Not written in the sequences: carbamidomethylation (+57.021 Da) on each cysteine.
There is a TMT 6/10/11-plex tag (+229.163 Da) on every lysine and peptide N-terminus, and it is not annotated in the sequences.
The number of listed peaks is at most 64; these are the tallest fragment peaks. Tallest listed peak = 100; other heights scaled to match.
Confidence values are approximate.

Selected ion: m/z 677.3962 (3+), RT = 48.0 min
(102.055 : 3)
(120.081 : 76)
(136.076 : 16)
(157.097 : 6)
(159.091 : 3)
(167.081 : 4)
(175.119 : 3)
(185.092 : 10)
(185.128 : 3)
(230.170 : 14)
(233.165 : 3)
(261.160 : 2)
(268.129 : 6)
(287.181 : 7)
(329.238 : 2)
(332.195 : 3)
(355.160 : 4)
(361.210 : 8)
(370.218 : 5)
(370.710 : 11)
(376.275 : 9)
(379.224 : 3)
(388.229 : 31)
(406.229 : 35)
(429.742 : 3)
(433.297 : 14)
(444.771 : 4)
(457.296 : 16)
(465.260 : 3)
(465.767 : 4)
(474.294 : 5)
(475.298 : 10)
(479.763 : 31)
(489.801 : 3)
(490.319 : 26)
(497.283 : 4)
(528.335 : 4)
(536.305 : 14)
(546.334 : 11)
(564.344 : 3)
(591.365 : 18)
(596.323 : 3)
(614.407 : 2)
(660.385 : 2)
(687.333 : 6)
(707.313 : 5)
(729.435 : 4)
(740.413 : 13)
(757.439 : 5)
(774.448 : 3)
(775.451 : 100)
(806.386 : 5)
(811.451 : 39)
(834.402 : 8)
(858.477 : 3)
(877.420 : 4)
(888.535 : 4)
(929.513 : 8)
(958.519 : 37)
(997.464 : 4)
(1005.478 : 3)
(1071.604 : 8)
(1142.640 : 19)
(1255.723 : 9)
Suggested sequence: VQPGEAFLALPSTGGK - 99%
PTMs: only the fixed ones | Chemical formula: C87[13C]8H154N20[15N]2O26 | Precursor error: +2.7 ppm | Share of listed intensity explained: 67% | Bonds covered: 12 of 15 | Protein: UDP-N-acetylmuramoyl-L-alanyl-D-glutamate--2,6-diaminopimelate ligase (murE, A0ABX6NE43) | Residues: 26-41 | Taxon: Oceanidesulfovibrio marinus | Observed mass: 2029.167 Da | Residues whose order the peaks leave open: P3-E5, P11-S12
Fragment matches: {"102.055": "immonium E", "120.081": "immonium F", "157.097": "internal-PS-CO", "167.081": "internal-PS-H2O", "185.092": "internal-PS", "185.128": "internal-LA", "230.170": "whole tag", "233.165": "internal-FL-CO", "261.160": "internal-FL", "287.181": "y4-H2O++", "329.238": "b1", "332.195": "internal-AFL", "355.160": "internal-PGEA", "376.275": "y1", "379.224": "y6-H2O++", "388.229": "y6++", "433.297": "y2", "444.771": "y7++", "457.296": "b2", "490.319": "y3", "591.365": "y4", "660.385": "y5-H2O", "740.413": "b5", "757.439": "y6-H2O", "775.451": "y6", "811.451": "b6", "888.535": "y7", "958.519": "b7", "1071.604": "b8", "1142.640": "b9", "1255.723": "b10"}
Probable co-eluting peptide: SLLADEAVQAVTEACAR (3+, m/z 678.36): y1 175.119, b4 614.407, y6 707.313, b5 729.435, y7 806.386, b6 858.477, y8 877.420, b7 929.513, y9 1005.478

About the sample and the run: Species sampled: Oceanidesulfovibrio marinus. Sample details: run type: fraction series; strain: CS1; material: cells. Proteolysis was carried out with trypsin. MS/MS on Q Exactive Plus, fragmentation by HCD.